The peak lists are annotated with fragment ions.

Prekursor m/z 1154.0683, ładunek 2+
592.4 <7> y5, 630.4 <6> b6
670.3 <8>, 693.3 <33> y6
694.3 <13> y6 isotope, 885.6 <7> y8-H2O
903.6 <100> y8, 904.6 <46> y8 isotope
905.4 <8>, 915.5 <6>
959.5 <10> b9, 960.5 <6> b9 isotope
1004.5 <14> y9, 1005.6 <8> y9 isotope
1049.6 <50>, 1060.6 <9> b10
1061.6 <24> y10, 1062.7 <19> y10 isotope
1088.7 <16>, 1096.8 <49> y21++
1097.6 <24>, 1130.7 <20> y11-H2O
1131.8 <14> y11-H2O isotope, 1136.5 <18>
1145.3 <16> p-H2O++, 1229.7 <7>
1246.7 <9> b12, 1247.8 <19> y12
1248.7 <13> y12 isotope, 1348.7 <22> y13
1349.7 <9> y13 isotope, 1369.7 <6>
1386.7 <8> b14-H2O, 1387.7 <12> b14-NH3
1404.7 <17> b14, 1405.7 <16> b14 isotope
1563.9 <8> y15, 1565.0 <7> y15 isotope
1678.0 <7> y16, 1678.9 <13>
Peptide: N[+0.9840]GTLDKNSQTVSGTPITQTESK
Confidence in the match: high, 90%
PTMs: deamidation on N1
Elemental formula: C94H159N27O40
Monoisotopic mass: 2306.1238 Da
Precursor mass error: -0.7 ppm
Explained intensity: 78%
Backbone bonds with an ion: 10 of 21
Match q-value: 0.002
From protein: Transcription regulatory protein SNF2 (SNF2, P22082)
Measured neutral mass: 2306.122 Da
Residues whose order the peaks leave open: G2-K6, S8-Q9, V11-S12, P15-I16, Q18-K22

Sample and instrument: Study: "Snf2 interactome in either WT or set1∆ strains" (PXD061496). The origin of the sample is Saccharomyces cerevisiae. The sample: material: Snf2-GFP affinity purification; extract: GFP nanobody pull-down, in-gel trypsin digest. Proteolysis was carried out with trypsin. Spectrometer: Orbitrap Fusion. Low-resolution MS/MS; allow 0.5 m/z on fragment masses.